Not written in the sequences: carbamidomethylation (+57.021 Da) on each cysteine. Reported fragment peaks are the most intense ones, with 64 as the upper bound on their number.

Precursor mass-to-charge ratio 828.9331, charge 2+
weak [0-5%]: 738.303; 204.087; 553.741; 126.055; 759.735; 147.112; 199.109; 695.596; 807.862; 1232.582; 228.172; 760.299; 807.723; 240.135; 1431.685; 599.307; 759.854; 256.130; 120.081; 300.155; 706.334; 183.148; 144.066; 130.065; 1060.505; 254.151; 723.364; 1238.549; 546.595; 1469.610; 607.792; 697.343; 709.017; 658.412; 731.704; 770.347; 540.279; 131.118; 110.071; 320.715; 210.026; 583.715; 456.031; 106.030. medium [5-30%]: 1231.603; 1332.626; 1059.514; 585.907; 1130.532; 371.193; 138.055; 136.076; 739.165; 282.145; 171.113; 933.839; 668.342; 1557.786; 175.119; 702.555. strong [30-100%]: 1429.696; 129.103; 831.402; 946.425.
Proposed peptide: VKPTTALDYQYTTR
Estimated probability: 0.99
Modifications: none; Formula: C74H117N19O24; Precursor error: -0.1 ppm; Backbone bonds with an ion: 11 of 13; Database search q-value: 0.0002; Protein match: Cytoplasmic dynein 2 light intermediate chain 1 (Tb11.01.8570, Q381A5); Location: 121-134; Protein's organism: Trypanosoma brucei; Residues whose order the peaks leave open: Y11-T13
Interpreted peaks:
* 136.076 = immonium Y
* 171.113 = PT-CO internal
* 175.119 = y1
* 199.109 = PT internal
* 228.172 = b2
* 282.145 = PTT-H2O internal
* 300.155 = PTT internal
* 371.193 = PTTA internal
* 540.279 = y4
* 599.307 = PTTALD internal
* 607.792 = y10-NH3²⁺
* 668.342 = y5
* 706.334 = y12-H2O²⁺
* 831.402 = y6
* 946.425 = y7
* 1059.514 = y8
* 1130.532 = y9
* 1231.603 = y10
* 1332.626 = y11
* 1429.696 = y12
* 1557.786 = y13

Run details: Material from Trypanosoma brucei was analysed. Conditions of this sample: material: cells; time: bloodstream form. Proteins were digested with trypsin. Mass spectrometer: Q Exactive. Processing: isotope clusters collapsed and converted to charge 1; other peaks left as measured.